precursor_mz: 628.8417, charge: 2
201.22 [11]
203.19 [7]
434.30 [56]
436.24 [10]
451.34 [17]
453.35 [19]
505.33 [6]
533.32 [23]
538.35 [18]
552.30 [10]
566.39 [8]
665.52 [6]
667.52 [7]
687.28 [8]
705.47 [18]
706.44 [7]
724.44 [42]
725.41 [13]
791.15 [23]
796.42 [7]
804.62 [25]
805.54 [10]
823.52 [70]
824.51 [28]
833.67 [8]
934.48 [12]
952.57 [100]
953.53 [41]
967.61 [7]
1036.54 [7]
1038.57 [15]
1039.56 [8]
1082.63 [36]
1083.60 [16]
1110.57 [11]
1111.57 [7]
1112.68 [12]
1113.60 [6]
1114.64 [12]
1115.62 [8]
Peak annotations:
- 453.35: y3 +YDR
- 552.30: y4 +V
- 724.44: y6 +TA
- 823.52: y7 +V
- 434.30: b1 +(itraq8)-E
- 533.32: b2 +V
- 705.47: b4 +TA
- 804.62: b5 +V
- 967.61: b6 +Y
- 1082.63: b7 +D
- 436.24: y3-NH3
- 505.33: a2
- 725.41: y6 13C
- 805.54: b5 13C
- 824.51: y7 13C
- 1083.60: b7 13C
Best hit: (itraq8)-EVTAVYDR
Chance of being right: 99%
Not ruled out: nothing close
Molecular formula: C48[13C]7H89N14[15N]O18
Monoisotopic mass: 1255.6715 Da
Matched intensity: 52%
Bond coverage: 6 of 7
Order taken from the database: T3-A4

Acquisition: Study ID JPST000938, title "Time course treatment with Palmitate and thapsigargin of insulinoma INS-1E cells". Taxonomy: Rattus rattus. Sample details: material: INS-1E insulinoma cells; strain: INS-1E. Proteolysis: trypsin. Instrument and fragmentation method: LTQ Orbitrap Velos, CID. Fragments were measured at unit resolution, so match them within 0.5 m/z.